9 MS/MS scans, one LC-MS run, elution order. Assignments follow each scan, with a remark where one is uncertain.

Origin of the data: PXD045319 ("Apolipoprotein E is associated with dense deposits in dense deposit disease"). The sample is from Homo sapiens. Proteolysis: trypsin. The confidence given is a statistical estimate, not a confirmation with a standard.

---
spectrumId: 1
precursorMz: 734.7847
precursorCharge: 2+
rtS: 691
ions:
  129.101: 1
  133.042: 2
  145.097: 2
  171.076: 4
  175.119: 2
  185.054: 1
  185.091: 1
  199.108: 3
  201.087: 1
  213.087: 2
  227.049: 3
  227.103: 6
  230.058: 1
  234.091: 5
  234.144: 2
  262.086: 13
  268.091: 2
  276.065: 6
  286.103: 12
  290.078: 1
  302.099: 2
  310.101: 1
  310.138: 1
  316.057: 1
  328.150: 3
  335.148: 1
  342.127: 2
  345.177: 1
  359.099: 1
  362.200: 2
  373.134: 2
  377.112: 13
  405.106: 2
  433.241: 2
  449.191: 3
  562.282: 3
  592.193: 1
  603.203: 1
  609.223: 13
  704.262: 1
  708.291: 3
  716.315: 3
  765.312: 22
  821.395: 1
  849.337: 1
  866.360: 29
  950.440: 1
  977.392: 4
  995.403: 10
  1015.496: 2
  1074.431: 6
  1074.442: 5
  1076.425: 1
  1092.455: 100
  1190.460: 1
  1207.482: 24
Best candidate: TC[+57.0215]DPETGVC[+57.0215]NC[+57.0215]R (very strong, 99%)
Calculated monoisotopic mass: 1467.5541 Da
Share of listed intensity explained: 82%
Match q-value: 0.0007
Source protein: Laminin subunit gamma-1 (LAMC1, P11047)
Labelled peaks:
175.119  y1
335.148  y2
449.191  y3
609.223  y4
708.291  y5
765.312  y6
866.360  y7
995.403  y8
1092.455  y9
1207.482  y10
262.086  b2
377.112  b3
603.203  b5
704.262  b6
592.193  y4-NH3
849.337  y7-NH3
977.392  y8-H2O
1074.442  y9-H2O
1190.460  y10-NH3
359.099  b3-H2O
234.091  a2
185.091  int DP-CO
199.108  int PE-CO
213.087  int DP
227.103  int PE
276.065  int C[+57.0215]D
310.138  int PET-H2O
328.150  int PET
342.127  int DPE
133.042  immonium C(cam)

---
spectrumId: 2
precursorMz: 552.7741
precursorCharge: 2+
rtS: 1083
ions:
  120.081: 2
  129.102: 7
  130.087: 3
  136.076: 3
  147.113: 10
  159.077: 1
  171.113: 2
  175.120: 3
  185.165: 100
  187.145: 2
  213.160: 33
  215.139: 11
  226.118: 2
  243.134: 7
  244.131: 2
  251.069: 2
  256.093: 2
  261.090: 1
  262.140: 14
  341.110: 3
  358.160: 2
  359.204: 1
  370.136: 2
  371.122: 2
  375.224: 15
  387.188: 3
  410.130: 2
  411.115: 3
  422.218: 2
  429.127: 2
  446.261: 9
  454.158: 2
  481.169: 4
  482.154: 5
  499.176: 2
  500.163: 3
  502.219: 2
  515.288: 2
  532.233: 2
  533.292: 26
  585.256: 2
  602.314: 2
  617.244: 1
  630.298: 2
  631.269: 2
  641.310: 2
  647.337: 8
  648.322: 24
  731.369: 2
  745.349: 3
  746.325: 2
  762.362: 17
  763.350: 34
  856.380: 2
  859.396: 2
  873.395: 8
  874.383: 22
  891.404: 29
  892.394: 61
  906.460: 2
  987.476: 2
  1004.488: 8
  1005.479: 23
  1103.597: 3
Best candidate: VLEDN[+0.9840]SALDK (strong, 95%)
Calculated monoisotopic mass: 1103.5346 Da
Share of listed intensity explained: 73%
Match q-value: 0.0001
Source protein: Dipeptidyl peptidase 4 (DPP4, P27487)
Labelled peaks:
147.113  y1
262.140  y2
375.224  y3
446.261  y4
533.292  y5
648.322  y6
763.350  y7
892.394  y8
1005.479  y9
213.160  b2
129.102  y1-H2O
130.087  y1-NH3
244.131  y2-H2O
515.288  y5-H2O
746.325  y7-NH3
874.383  y8-H2O
987.476  y9-H2O
185.165  a2
159.077  int SA
215.139  int LE-CO
243.134  int LE
358.160  int LED
387.188  int N[+0.9840]SAL

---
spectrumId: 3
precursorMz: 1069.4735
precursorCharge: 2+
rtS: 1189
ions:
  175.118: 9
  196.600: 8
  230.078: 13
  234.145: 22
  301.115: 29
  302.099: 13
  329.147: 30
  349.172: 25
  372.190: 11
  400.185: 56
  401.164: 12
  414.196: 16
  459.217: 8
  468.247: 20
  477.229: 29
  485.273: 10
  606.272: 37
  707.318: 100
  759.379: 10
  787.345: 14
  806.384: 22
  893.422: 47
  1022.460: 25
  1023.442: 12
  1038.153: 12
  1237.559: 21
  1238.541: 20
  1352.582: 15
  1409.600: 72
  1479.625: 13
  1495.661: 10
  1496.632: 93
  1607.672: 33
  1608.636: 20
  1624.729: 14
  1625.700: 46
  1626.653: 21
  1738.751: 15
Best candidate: VDNALQ[+0.9840]SGN[+0.9840]SQESVTEQDSK (weak, 55%); else VDNALQ[+0.9840]SGNSQ[+0.9840]ESVTEQDSK (weak, 40%)
The doubt is over which residue is modified.
Labelled peaks for the leading candidate:
234.145  y2
349.172  y3
477.229  y4
606.272  y5
707.318  y6
806.384  y7
893.422  y8
1022.460  y9
1237.559  y11
1352.582  y12
1409.600  y13
1496.632  y14
1738.751  y16
329.147  b3
400.185  b4
459.217  y4-H2O
1607.672  y15-H2O
1608.636  y15-NH3
372.190  a4
230.078  int DN
301.115  int DNA
414.196  int DNAL

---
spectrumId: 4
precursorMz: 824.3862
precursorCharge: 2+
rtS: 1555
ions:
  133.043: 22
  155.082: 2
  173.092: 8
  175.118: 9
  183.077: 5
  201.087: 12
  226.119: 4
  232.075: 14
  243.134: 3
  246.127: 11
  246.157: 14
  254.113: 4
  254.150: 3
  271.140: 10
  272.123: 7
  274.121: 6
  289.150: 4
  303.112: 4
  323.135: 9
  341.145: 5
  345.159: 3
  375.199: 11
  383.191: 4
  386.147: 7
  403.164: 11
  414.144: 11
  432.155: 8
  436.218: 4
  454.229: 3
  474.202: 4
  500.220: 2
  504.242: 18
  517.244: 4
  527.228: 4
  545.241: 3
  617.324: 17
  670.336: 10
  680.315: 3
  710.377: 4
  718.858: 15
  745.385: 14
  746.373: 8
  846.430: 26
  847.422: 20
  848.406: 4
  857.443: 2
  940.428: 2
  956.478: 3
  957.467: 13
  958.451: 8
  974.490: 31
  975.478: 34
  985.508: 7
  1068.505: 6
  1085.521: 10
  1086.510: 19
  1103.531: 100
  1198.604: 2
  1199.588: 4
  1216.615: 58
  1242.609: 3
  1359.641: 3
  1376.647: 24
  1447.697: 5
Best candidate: EAAC[+57.0215]LQ[+0.9840]QTQIEEAR (moderate, 65%); else EAAC[+57.0215]LQQ[+0.9840]TQIEEAR (very weak, 15%); else EAAC[+57.0215]LQQTQ[+0.9840]IEEAR (very weak, 15%)
The doubt is over which residue is modified.
Source protein: Agrin (AGRN, O00468)
Labelled peaks for the leading candidate:
175.118  y1
246.157  y2
375.199  y3
504.242  y4
617.324  y5
745.385  y6
846.430  y7
974.490  y8
1103.531  y9
1216.615  y10
1376.647  y11
1447.697  y12
201.087  b2
272.123  b3
432.155  b4
545.241  b5
956.478  y8-H2O
957.467  y8-NH3
1085.521  y9-H2O
1086.510  y9-NH3
1198.604  y10-H2O
1199.588  y10-NH3
680.315  y11-NH3++
183.077  b2-H2O
254.113  b3-H2O
414.144  b4-H2O
527.228  b5-H2O
173.092  a2
517.244  a5
232.075  int AC[+57.0215]
243.134  int LQ[+0.9840]
246.127  int C[+57.0215]L-CO
274.121  int C[+57.0215]L
303.112  int AAC[+57.0215]
345.159  int AC[+57.0215]L
403.164  int C[+57.0215]LQ[+0.9840]
474.202  int AC[+57.0215]LQ[+0.9840]
133.043  immonium C(cam)

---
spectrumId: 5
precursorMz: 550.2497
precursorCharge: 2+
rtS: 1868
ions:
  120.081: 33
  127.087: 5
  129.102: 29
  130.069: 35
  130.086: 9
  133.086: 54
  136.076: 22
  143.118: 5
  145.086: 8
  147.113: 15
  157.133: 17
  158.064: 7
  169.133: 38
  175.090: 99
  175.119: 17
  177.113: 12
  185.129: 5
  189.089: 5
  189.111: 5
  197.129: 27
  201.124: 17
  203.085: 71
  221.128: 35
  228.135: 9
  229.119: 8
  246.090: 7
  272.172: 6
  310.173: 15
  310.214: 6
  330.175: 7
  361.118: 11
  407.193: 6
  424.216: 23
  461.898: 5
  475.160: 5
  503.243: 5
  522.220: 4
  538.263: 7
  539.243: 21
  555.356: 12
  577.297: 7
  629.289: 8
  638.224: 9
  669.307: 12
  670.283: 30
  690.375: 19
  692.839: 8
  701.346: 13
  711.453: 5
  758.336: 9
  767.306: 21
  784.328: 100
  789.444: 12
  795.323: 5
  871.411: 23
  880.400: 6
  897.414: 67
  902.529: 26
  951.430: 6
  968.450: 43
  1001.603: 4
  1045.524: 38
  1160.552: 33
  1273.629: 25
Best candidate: MALNMN[+0.9840]NYK (strong, 95%)
Calculated monoisotopic mass: 1098.4838 Da
Share of listed intensity explained: 51%
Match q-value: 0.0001
Source protein: Isoform 2 of Nebulette (NEBL, O76041-2)
Labelled peaks:
147.113  y1
310.173  y2
424.216  y3
539.243  y4
670.283  y5
784.328  y6
897.414  y7
968.450  y8
203.085  b2
129.102  y1-H2O
130.086  y1-NH3
407.193  y3-NH3
522.220  y4-NH3
767.306  y6-NH3
880.400  y7-NH3
951.430  y8-NH3
175.090  a2
157.133  int AL-CO
185.129  int AL
228.135  int LN
246.090  int NM
361.118  int NMN[+0.9840]
475.160  int NMN[+0.9840]N
136.076  immonium Y

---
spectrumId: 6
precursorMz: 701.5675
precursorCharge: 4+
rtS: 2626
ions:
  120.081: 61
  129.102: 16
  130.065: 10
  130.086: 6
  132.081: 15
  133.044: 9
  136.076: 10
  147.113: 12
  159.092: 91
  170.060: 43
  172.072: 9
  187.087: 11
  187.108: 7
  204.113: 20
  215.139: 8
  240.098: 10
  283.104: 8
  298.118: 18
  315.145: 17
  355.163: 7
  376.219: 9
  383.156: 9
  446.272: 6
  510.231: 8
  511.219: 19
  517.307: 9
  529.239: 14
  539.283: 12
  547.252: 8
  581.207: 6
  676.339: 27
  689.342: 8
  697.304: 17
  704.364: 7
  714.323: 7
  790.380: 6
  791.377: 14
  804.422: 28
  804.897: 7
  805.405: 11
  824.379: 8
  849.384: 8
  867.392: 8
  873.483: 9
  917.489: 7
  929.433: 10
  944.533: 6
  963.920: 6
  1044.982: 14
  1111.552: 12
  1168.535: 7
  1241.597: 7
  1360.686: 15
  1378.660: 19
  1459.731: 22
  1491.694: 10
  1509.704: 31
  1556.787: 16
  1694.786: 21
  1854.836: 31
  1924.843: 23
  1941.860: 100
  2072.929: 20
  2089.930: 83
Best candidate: WQQGN[+0.9840]VFSC[+57.0215]SVMHEALHNHYTQK picked at isotope +1 (very weak, 35%); else WQEGNVFSC[+57.0215]SVMHEALHNHYTQK picked at isotope +1 (very weak, 25%); else WQQGN[+0.9840]VFSC[+57.0215]SVMHEALHN[+0.9840]HYTQK (very weak, 15%); else WQQ[+0.9840]GNVFSC[+57.0215]SVMHEALHN[+0.9840]HYTQK (very weak, 10%)
Labelled peaks for the leading candidate:
147.113  y1
376.219  y3
539.283  y4
676.339  y5
790.380  y6
1111.552  y9
689.342  y11++
1694.786  y14
1854.836  y15
1941.860  y16
1044.982  y17++
315.145  b2
714.323  b6
129.102  y1-H2O
130.086  y1-NH3
1491.694  y12-NH3
1924.843  y16-NH3
298.118  b2-NH3
697.304  b6-NH3
187.108  int SV
120.081  immonium F
133.044  immonium C(cam)
136.076  immonium Y
159.092  immonium W
791.377  y6 isotope

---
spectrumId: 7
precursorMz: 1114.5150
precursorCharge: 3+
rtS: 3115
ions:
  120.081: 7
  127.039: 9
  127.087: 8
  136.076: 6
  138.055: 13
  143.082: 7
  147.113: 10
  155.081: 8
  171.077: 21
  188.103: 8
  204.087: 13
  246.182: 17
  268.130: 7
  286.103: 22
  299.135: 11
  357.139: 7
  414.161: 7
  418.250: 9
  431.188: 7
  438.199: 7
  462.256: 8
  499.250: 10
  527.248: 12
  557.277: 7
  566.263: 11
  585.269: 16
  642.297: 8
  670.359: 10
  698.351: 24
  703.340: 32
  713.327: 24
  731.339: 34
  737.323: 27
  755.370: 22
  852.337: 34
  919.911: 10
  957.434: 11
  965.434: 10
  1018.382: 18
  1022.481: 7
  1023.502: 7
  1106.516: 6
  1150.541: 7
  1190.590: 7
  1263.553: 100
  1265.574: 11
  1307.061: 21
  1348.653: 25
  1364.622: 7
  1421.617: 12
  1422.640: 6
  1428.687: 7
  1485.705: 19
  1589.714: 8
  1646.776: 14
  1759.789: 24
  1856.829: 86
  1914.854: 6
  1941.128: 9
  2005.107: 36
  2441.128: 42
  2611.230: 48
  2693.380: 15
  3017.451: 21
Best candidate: GFP[+15.9949]GDAGLP[+15.9949]GPP[+15.9949]GFLGPP[+15.9949]GPAGTP[+15.9949]GQIDC[+57.0215]DTDVK (very weak, 35%)
Labelled peaks:
147.113  y1
246.182  y2
462.256  y4
737.323  y6
852.337  y7
965.434  y8
1263.553  y11
1364.622  y12
1421.617  y13
1589.714  y15
1759.789  y17
1856.829  y18
957.434  y19++
2441.128  y24
2611.230  y26
731.339  b8
1428.687  b15
1485.705  b16
919.911  y18-H2O++
713.327  b8-H2O
703.340  a8
127.087  int GP-CO
143.082  int P[+15.9949]G-CO
155.081  int GP
171.077  int P[+15.9949]G
268.130  int P[+15.9949]GP
286.103  int P[+15.9949]GD
299.135  int P[+15.9949]GQ
357.139  int P[+15.9949]GDA
414.161  int P[+15.9949]GDAG
438.199  int P[+15.9949]GPP[+15.9949]G
527.248  int P[+15.9949]GQID
585.269  int P[+15.9949]GPP[+15.9949]GF
120.081  immonium F

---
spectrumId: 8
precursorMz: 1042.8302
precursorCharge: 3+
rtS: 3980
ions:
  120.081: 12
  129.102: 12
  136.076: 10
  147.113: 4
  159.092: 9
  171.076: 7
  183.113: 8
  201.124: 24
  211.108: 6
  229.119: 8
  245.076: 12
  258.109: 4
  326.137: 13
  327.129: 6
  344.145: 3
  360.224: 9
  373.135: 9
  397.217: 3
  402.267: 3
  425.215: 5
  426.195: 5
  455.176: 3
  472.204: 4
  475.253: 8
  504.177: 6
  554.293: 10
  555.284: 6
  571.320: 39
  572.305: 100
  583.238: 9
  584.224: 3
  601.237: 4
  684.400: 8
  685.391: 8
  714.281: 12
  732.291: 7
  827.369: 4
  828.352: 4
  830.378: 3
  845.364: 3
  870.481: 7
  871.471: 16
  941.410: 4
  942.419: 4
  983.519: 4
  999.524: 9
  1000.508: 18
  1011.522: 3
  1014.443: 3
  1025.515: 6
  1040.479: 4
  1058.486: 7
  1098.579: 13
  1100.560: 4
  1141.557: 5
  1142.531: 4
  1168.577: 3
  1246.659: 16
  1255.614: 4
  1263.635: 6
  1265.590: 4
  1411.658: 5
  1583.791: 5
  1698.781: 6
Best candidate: EVDEQMLNVQNKN[+0.9840]SSYFVEWIPN[+0.9840]NVK (weak, 55%); else EVDEQMLNVQN[+0.9840]KNSSYFVEWIPN[+0.9840]NVK (very weak, 25%); else EVDEQMLNVQ[+0.9840]NKNSSYFVEWIPN[+0.9840]NVK (very weak, 10%)
The doubt is over which residue is modified.
Labelled peaks for the leading candidate:
147.113  y1
360.224  y3
475.253  y4
572.305  y5
685.391  y6
871.471  y7
1000.508  y8
1246.659  y10
1583.791  y13
1698.781  y14
1141.557  y19++
1263.635  y21++
229.119  b2
344.145  b3
601.237  b5
732.291  b6
845.364  b7
1058.486  b9
1014.443  b17++
129.102  y1-H2O
555.284  y5-NH3
211.108  b2-H2O
326.137  b3-H2O
455.176  b4-H2O
583.238  b5-H2O
584.224  b5-NH3
714.281  b6-H2O
827.369  b7-H2O
828.352  b7-NH3
941.410  b8-H2O
1040.479  b9-H2O
1411.658  b12-NH3
201.124  a2
245.076  int DE
258.109  int EQ
327.129  int PN[+0.9840]N
373.135  int DEQ
472.204  int VDEQ
504.177  int DEQM
120.081  immonium F
136.076  immonium Y
159.092  immonium W
942.419  b8-H2O isotope

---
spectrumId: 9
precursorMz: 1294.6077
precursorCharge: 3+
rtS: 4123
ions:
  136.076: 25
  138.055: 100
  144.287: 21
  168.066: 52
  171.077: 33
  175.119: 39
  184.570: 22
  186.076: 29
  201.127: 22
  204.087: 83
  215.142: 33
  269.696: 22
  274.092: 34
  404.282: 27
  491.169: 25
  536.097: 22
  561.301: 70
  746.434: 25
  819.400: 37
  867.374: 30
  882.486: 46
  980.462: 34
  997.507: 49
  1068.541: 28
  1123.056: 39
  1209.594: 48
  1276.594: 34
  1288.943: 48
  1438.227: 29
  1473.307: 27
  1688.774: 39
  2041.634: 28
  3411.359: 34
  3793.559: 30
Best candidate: EIGEATEHLTQLEADLTDVQDENFNAN[+0.9840]HALSGLER picked at isotope +1 (weak, 45%); else EIGEATEHLTQLEADLTDVQDENFN[+0.9840]AN[+0.9840]HALSGLER (very weak, 25%); else EIGEATEHLTQLEADLTDVQDEN[+0.9840]FNAN[+0.9840]HALSGLER (very weak, 15%)
Source protein: Laminin subunit beta-2 (LAMB2, P55268)
Labelled peaks for the leading candidate:
175.119  y1
561.301  y5
882.486  y8
997.507  y9
1068.541  y10
867.374  b8
980.462  b9
1209.594  b11
819.400  b15++
1276.594  b23++
215.142  a2